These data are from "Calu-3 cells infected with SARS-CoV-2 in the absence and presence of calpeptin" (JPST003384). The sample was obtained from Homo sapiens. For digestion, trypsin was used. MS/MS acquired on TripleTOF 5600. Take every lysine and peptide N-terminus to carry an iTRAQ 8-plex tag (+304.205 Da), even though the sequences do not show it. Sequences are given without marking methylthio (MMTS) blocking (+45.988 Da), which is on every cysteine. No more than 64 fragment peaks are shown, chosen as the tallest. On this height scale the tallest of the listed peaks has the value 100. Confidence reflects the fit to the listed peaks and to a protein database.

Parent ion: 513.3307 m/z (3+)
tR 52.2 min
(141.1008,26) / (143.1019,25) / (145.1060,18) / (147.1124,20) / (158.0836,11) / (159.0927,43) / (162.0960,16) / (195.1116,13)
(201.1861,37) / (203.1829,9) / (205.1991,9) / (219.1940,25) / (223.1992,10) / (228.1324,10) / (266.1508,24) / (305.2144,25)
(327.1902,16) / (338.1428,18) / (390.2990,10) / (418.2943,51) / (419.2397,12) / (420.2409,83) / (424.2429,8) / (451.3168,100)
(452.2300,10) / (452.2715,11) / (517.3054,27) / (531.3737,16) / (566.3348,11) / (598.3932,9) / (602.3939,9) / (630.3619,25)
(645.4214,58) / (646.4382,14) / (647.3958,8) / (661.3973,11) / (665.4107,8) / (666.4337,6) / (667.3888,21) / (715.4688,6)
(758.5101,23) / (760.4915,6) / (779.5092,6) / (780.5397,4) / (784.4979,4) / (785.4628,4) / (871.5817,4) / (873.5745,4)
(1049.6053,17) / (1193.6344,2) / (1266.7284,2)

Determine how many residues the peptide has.
It has 8 residues.

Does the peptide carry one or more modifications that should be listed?
None.

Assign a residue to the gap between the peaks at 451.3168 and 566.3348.
The interval measures 115.0180 and matches aspartate (D), residue mass 115.0269.

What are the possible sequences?
1. IINILTDK - high

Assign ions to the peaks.
- 451.3168: y1
- 645.4214: b3
- 418.2943: b1
- 758.5101: b4
- 667.3888: y3
- 531.3737: b2
- 566.3348: y2
- 390.2990: a1
- 871.5817: b5

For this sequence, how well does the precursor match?
The calculated m/z equals 513.3306; accordingly, the error equals +0.1 ppm.

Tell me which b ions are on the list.
b1, b2, b3, b4 and b5.